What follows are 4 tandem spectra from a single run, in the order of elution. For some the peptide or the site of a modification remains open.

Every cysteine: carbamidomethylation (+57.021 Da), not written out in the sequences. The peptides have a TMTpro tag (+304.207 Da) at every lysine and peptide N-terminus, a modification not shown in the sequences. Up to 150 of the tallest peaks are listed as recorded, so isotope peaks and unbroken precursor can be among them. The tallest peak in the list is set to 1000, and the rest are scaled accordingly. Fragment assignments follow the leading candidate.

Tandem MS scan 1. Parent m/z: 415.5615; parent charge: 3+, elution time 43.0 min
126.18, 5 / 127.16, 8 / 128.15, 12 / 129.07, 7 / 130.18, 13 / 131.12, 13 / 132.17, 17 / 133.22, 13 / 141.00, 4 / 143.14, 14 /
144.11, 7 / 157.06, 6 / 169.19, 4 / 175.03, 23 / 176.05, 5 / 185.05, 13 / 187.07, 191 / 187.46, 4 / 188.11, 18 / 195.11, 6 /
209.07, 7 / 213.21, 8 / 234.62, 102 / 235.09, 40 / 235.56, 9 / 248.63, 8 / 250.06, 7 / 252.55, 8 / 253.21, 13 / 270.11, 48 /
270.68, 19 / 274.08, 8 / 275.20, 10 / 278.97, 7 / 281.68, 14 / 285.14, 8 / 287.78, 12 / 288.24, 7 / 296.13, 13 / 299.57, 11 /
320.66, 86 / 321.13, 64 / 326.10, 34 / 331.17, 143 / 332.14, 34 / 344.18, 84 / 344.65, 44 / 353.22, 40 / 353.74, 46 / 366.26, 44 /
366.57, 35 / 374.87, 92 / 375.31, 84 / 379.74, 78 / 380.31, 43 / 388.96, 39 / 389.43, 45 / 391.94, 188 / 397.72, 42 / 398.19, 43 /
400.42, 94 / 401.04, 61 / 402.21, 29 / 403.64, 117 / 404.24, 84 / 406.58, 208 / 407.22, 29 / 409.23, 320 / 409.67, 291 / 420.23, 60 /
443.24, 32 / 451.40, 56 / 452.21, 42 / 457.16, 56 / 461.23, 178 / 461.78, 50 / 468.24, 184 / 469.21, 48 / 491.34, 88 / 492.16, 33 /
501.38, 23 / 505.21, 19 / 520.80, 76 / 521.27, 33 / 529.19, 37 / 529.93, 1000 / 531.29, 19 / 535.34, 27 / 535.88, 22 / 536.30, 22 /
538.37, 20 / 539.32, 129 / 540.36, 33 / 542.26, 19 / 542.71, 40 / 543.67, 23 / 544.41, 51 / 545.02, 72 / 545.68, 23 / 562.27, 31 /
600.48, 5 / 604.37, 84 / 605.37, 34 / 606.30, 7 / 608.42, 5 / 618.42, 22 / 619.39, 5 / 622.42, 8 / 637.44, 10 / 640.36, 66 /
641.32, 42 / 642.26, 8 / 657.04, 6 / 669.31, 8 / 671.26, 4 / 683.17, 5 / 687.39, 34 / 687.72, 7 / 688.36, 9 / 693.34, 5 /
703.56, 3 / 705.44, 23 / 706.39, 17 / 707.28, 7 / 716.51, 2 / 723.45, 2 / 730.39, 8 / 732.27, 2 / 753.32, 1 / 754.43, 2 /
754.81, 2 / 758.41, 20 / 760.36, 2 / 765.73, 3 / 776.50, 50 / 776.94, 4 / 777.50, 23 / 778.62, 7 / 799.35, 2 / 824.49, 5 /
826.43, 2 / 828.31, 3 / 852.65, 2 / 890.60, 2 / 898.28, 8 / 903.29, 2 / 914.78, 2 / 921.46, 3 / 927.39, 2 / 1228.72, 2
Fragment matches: no assignments
Matches: no reliable match

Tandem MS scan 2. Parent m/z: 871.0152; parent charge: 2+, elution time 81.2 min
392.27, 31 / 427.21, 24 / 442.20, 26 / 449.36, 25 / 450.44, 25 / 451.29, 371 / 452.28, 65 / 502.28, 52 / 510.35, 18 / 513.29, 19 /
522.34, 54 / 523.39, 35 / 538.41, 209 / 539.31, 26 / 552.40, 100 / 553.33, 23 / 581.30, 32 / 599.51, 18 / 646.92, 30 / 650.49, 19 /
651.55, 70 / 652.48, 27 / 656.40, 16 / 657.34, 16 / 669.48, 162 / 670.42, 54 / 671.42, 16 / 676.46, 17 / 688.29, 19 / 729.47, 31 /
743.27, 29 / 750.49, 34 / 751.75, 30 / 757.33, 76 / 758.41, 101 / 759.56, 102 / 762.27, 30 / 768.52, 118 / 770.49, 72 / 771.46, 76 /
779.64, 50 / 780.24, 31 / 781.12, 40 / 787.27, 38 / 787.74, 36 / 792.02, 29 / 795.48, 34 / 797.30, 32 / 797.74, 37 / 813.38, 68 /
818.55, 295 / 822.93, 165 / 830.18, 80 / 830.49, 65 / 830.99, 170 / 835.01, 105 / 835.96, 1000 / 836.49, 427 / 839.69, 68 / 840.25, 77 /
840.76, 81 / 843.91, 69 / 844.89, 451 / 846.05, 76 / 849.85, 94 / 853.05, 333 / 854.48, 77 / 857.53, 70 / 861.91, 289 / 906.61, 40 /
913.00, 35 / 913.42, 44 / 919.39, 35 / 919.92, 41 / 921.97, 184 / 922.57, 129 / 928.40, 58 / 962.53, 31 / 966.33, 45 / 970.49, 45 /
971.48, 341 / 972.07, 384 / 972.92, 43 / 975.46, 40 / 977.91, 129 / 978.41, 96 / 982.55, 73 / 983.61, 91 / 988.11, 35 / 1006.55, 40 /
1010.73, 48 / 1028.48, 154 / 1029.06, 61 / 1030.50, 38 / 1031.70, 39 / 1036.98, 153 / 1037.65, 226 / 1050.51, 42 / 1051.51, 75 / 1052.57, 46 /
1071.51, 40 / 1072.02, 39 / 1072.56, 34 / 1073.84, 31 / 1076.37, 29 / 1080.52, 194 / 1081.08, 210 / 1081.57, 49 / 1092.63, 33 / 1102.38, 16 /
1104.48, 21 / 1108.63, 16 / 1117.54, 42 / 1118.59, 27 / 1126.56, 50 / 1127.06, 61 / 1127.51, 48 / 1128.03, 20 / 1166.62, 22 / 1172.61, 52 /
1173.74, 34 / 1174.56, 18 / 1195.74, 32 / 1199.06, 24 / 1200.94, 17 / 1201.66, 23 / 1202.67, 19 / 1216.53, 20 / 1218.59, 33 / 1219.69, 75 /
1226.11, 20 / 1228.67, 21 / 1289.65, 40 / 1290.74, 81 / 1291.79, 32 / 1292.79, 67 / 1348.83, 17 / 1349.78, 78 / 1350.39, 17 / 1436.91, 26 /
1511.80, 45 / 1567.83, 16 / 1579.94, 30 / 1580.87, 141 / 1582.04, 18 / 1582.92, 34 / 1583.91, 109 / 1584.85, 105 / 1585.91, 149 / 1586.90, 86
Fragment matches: no assignments
Matches: unknown

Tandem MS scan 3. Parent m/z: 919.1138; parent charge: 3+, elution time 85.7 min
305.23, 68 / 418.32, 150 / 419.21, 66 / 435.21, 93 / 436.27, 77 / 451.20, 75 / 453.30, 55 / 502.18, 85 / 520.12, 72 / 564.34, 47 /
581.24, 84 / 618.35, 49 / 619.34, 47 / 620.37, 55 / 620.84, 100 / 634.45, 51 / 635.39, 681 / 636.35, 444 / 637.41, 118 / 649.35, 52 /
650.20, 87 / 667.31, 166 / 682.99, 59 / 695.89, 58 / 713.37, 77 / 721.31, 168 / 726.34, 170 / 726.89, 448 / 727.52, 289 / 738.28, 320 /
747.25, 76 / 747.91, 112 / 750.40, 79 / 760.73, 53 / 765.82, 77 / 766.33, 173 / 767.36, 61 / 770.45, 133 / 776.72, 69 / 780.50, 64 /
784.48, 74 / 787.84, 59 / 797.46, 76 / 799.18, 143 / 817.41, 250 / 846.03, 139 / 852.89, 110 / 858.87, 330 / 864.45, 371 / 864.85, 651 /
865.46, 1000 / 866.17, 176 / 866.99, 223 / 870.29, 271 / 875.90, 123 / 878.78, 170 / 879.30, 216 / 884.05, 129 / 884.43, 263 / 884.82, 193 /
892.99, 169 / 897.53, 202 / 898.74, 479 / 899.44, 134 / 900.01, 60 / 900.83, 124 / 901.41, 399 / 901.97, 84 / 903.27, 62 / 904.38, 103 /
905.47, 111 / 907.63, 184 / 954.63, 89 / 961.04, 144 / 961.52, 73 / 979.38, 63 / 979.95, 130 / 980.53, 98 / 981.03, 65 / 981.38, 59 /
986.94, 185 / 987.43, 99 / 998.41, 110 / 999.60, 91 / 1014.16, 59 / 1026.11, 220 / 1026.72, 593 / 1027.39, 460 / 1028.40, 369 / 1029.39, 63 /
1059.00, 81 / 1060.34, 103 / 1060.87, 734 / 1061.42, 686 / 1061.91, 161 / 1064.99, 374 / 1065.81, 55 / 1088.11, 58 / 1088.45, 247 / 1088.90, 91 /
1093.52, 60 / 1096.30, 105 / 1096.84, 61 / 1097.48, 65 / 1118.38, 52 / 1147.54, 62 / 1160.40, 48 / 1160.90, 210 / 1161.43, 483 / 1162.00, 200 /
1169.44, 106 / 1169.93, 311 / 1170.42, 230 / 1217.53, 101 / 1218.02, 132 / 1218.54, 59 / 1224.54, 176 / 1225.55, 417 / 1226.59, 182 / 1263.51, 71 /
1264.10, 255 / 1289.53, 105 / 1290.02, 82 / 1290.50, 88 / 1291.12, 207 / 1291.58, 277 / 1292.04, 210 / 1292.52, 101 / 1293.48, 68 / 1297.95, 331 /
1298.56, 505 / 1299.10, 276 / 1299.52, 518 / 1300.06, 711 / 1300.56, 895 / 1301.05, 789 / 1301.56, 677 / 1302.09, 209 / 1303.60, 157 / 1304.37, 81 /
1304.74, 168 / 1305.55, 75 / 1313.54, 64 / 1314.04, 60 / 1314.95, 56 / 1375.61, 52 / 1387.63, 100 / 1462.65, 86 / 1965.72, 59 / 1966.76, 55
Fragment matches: no assignments
Matches: no reliable match

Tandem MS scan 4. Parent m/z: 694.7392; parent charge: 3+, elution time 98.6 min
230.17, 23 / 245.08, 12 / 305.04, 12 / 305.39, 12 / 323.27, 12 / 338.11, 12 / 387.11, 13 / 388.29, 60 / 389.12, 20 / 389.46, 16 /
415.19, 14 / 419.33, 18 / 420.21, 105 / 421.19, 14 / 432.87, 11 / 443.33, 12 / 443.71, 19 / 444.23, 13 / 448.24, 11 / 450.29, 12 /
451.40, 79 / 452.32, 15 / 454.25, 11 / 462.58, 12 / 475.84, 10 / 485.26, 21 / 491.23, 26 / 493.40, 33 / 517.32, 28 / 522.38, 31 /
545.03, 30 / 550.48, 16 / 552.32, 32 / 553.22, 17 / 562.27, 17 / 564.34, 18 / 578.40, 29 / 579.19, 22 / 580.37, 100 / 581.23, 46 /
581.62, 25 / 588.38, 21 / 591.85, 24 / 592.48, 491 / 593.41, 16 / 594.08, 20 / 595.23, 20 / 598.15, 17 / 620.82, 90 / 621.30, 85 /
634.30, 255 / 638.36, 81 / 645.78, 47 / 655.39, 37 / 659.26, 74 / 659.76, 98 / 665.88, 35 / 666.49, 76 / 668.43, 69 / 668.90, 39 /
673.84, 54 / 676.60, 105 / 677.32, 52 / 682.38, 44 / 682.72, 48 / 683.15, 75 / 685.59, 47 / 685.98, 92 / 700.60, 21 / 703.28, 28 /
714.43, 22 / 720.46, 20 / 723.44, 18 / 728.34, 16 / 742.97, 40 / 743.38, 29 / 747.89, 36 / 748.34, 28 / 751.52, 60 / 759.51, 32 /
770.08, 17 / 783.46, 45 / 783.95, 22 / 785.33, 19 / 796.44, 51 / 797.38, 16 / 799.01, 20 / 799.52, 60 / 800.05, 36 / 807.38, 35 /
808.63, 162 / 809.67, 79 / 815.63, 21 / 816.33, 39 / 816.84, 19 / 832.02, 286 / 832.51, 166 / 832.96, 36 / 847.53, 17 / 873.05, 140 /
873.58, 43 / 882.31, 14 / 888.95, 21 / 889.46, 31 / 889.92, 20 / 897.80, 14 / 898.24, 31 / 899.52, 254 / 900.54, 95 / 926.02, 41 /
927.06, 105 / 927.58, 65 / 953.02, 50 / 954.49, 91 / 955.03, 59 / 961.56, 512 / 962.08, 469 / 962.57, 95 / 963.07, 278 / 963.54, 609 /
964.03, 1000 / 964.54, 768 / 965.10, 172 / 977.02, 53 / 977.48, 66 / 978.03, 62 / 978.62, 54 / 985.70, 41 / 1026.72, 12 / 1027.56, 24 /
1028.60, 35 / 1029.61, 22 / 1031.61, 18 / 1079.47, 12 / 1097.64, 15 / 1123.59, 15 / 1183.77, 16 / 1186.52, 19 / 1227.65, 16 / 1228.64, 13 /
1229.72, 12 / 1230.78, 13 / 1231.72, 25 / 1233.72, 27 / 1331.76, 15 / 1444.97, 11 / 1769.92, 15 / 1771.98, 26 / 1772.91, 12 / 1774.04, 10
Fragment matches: no assignments
Matches: unidentified

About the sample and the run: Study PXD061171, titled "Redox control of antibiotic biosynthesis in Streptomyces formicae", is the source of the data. The sample under study is from Streptomyces formicae. The sample: material: whole-cell biomass; medium: SFM agar; time: 5 days growth. The peptides come from proteins digested with trypsin. MS/MS on Orbitrap Eclipse, fragmentation by CID. Fragment masses are of low resolution, good to about 0.5 m/z.